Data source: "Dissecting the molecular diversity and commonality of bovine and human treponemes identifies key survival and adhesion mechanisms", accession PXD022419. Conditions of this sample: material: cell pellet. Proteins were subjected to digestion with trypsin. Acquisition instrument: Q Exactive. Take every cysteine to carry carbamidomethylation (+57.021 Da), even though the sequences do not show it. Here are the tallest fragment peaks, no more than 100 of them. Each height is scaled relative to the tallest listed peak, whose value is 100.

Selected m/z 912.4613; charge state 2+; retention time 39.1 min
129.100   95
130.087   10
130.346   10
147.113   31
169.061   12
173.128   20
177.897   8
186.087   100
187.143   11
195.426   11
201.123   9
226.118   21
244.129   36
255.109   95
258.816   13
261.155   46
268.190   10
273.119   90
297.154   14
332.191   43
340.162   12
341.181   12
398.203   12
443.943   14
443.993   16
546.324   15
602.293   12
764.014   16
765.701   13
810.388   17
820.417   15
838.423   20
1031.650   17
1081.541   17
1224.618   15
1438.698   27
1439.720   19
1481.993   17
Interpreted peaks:
- 147.11: y1+ +K
- 261.16: y2+ +N
- 332.19: y3+ +A
- 546.32: y5+ +TL
- 838.42: y7+ +YE
- 1081.54: y9+ +DK
- 1438.70: y14+
- 186.09: b2+ +AN
- 273.12: b3+ +S
- 130.09: y1-NH3+
- 244.13: y2-NH3+
- 820.42: y7-H2O+
- 169.06: b2-NH3+
- 255.11: b3-H2O+
- 173.13: internal SL-CO
- 201.12: internal SL
Possible identities: {"ANSLGSAAADKYETLANK": "high, 99%"}
Modifications: none
Error: +1.1 ppm
Order not shown by the fragments: A1-N2, G5-A9, D10-K11, Y12-E13, T14-L15